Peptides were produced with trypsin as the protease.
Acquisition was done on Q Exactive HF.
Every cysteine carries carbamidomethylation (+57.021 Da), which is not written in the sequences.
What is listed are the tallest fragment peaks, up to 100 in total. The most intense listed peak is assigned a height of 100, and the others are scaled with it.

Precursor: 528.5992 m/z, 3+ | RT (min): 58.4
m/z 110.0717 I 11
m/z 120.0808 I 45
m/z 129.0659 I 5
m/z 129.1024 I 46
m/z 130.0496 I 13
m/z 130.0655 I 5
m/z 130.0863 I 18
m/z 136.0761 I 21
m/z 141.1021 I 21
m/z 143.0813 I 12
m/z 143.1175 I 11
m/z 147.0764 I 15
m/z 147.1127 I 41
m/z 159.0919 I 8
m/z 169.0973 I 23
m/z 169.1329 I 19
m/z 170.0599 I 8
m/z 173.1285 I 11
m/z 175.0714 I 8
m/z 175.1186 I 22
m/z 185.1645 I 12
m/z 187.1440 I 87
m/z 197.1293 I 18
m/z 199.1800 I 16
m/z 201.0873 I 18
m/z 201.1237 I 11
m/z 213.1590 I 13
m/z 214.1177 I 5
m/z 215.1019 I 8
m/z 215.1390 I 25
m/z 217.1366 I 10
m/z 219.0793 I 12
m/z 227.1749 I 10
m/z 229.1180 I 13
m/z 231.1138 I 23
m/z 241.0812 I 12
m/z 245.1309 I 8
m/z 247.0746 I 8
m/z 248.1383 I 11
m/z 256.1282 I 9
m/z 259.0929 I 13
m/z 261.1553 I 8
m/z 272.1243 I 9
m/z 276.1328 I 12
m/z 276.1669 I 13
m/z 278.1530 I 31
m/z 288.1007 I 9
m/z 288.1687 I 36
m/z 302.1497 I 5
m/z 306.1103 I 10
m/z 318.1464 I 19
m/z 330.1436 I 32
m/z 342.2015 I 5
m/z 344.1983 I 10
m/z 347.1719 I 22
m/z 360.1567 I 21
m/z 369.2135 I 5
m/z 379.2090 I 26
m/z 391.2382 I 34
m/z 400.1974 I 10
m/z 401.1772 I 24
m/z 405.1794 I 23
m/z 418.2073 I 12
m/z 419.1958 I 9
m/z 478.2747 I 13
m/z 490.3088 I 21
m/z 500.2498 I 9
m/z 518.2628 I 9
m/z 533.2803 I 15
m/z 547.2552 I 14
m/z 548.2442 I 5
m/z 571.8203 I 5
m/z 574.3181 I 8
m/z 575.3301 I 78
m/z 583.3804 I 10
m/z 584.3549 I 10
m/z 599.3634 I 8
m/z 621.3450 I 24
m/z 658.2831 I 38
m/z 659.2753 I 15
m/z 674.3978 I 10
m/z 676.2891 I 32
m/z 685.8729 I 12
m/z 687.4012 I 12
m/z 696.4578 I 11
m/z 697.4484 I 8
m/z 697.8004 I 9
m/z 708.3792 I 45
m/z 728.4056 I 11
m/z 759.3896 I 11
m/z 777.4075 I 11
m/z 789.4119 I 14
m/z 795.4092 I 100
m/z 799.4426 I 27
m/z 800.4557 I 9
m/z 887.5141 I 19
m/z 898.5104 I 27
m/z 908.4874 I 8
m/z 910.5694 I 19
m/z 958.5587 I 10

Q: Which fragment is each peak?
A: y1 = 147.1127, y2 = 278.1530, y3 = 391.2382, y4 = 490.3088, y5 = 621.3450, y6 = 708.3792, y7 = 795.4092, y8 = 908.4874, b2 = 276.1328, b3 = 347.1719, b4 = 418.2073, b5 = 547.2552, b6 = 676.2891, y1-H2O = 129.1024, y1-NH3 = 130.0863, y7-H2O = 777.4075, b3-NH3 = 330.1436, b4-H2O = 400.1974, b4-NH3 = 401.1772, b6-H2O = 658.2831, b6-NH3 = 659.2753, a2 = 248.1383, int. AAE = 272.1243, int. SSM-H2O = 288.1007, int. SSM = 306.1103, int. SMV = 318.1464, int. MVL = 344.1983, int. SSMV = 405.1794, int. ISSM = 419.1958, F immonium = 120.0808

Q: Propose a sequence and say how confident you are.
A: {"QFAAEEISSMVLMK": "high, 99%"}

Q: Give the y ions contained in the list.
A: y1, y2, y3, y4, y5, y6, y7 and y8.

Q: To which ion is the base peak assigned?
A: m/z 795.4092 represents y7, namely the last 7 residues (SSMVLMK), charge 1+.

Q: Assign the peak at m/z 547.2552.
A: That peak, m/z 547.2552, is b5: the first 5 residues (QFAAE), charge 1+.